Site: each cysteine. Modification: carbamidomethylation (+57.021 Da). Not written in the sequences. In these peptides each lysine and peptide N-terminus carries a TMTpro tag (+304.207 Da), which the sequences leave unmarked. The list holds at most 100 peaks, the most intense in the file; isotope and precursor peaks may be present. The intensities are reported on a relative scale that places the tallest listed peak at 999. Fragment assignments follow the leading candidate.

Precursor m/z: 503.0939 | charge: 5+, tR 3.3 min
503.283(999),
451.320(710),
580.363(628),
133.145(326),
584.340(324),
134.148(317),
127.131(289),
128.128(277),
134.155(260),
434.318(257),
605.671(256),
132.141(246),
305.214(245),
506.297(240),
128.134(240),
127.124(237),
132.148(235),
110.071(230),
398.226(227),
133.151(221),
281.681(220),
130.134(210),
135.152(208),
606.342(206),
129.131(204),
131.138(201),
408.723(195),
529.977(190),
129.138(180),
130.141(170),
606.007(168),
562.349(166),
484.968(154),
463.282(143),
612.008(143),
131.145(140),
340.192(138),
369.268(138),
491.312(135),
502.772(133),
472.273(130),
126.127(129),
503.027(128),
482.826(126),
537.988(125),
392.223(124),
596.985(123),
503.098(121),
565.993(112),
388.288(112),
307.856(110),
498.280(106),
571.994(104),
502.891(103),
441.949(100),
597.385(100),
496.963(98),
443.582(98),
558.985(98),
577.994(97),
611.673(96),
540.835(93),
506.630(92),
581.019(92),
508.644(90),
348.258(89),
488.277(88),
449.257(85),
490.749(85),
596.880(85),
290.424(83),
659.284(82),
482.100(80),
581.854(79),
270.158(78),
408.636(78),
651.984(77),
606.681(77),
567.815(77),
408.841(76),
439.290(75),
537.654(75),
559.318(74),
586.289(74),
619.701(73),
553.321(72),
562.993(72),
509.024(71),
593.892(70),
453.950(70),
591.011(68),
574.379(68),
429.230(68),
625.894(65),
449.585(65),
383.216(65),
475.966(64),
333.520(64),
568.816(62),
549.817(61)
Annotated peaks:
| m/z | ion |
|---|---|
| 451.320 | y1 +K |
| 580.363 | y2 +E |
| 498.280 | y7²⁺ |
| 369.268 | b1²⁺ +K |
| 491.312 | b3²⁺ +PM[Oxidation] |
| 540.835 | b4²⁺ +V |
| 597.385 | b5²⁺ +L |
| 625.894 | b6²⁺ +G |
| 463.282 | b7³⁺ +H |
| 506.297 | b8³⁺ +E |
| 529.977 | b9³⁺ +A |
| 558.985 | b10³⁺ +S |
| 577.994 | b11³⁺ +G |
| 611.673 | b12³⁺ +T |
| 562.349 | y2-H2O |
| 281.681 | y2-H2O²⁺ |
| 110.071 | immonium H |
| 305.214 | intact tag |
| 126.127 | reporter ion |
| 127.124 | reporter ion |
| 127.131 | reporter ion |
| 128.128 | reporter ion |
| 128.134 | reporter ion |
| 129.131 | reporter ion |
| 129.138 | reporter ion |
| 130.134 | reporter ion |
| 130.141 | reporter ion |
| 131.138 | reporter ion |
| 131.145 | reporter ion |
| 132.141 | reporter ion |
| 132.148 | reporter ion |
| 133.145 | reporter ion |
| 133.151 | reporter ion |
| 134.148 | reporter ion |
| 134.155 | reporter ion |
| 135.152 | reporter ion |
| 506.630 | b8³⁺ iso1 |
| 559.318 | b10³⁺ iso1 |
| 612.008 | b12³⁺ iso1 |
Matches:
  KPM[Oxidation]VLGHEASGTVEK: almost certain, 99%
Formula: C92[13C]21H190N22[15N]6O32S; Error: -0.7 ppm; Intensity explained: 52%; Cleavages seen: 13 of 14; Neutral mass: 2510.433 Da; Residues whose order the peaks leave open: P2-M3

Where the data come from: In terms of species, the sample is from Homo sapiens. Urea lysis, LysC/trypsin digestion, HLB desalting, TMT labelling with a pooled internal standard per batch, high-pH reversed-phase offline fractionation, nano C18 180-min gradient, data-dependent HCD MS/MS on Orbitrap Astral. The sample: run type: fraction series; material: spinal cord tissue; extract: high-pH reversed-phase peptide fraction; fraction: 06. Protease for the digest: trypsin. MS2 spectra: HCD, acquired on Orbitrap Astral.